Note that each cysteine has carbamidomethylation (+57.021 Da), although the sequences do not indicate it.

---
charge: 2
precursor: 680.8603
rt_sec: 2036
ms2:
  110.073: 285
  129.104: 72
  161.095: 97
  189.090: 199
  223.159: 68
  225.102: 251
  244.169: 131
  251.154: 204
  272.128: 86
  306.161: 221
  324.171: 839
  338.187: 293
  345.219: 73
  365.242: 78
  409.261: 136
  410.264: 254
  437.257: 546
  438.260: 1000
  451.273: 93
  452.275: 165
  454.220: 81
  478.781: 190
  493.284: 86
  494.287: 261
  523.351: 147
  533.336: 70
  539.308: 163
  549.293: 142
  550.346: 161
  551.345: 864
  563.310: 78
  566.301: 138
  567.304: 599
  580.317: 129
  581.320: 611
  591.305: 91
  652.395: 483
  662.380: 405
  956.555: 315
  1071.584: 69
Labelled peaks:
244.17	y2
345.22	y3
956.56	y9
478.78	y9²⁺
1071.58	y10
189.09	b2
129.10	y1-H2O
272.13	b3-H2O
161.10	a2
Candidates:
#1 STTDPTTQIATPK, probability 0.90
Modified residues: none | Molecular formula: C57H97N15O23 | Mass error: +13.1 ppm | Backbone bonds with an ion: 5 of 12 | Measured neutral mass: 1359.706 Da

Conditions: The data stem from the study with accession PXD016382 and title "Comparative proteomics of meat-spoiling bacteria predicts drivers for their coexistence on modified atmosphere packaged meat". The sample: material: bacterial cells; medium: meat simulation medium; time: exponential growth phase. Proteins were proteolysed with trypsin. MS2 spectra: HCD, acquired on Q Exactive HF-X.